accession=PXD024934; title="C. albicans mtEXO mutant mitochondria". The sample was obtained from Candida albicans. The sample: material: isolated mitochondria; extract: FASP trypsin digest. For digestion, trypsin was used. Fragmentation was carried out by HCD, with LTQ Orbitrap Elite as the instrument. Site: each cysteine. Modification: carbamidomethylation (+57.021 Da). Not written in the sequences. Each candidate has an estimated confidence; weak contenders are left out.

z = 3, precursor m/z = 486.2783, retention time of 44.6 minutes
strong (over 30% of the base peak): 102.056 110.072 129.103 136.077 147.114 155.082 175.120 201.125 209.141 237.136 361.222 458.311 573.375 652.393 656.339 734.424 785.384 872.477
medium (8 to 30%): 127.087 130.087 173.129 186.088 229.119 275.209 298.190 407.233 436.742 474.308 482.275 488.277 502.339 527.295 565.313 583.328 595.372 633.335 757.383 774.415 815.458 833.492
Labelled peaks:
147.11  y1 +K
275.21  y2 +K
502.34  y4 +NL
573.38  y5 +A
527.30  b4
656.34  b5 +E
785.38  b6 +E
129.10  y1-H2O
130.09  y1-NH3
757.38  a6
102.06  imm. E
Leading candidate: QRLEEEVANLKK [0.99]
Mods: none | Bond coverage: 7 of 11 | Species: Candida albicans | Order not shown by the fragments: Q1-E4, N9-L10